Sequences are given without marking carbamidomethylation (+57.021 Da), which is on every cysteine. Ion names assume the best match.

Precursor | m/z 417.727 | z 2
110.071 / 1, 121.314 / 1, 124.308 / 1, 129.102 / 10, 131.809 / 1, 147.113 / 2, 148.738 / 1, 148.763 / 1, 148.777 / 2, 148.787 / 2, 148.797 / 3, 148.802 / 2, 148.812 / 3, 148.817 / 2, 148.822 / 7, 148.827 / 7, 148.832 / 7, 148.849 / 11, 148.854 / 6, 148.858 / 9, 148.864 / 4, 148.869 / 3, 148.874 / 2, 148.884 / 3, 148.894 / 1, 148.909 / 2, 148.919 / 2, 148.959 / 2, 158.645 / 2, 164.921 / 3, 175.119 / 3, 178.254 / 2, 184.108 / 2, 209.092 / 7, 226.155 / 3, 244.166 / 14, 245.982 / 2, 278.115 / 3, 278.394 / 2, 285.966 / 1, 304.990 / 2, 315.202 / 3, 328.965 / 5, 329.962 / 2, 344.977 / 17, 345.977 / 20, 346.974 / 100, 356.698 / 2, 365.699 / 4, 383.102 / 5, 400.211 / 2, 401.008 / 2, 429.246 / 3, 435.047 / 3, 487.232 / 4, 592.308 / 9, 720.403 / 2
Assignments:
y1+ +K	147.113
y2+ +P	244.166
y3+ +A	315.202
y4+ +N	429.246
y5+ +Y	592.308
y6+ +K	720.403
y1-H2O+	129.102
y2-H2O+	226.155
Best match: NKYNAPK
Confidence in the match: fairly confident
Other candidates: none close
Modifications: none | Elemental formula: C37H59N11O11 | Explained intensity: 14% | Cleavages seen: 6 of 6 | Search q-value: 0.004 | Neutral mass: 833.439 Da | Order not shown by the fragments: none

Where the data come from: The sample was taken from Verticillium dahliae. Sample details: strain: Vd592; material: mycelium. Proteins were subjected to digestion with trypsin. Fragmentation was carried out by HCD, with Q Exactive as the instrument.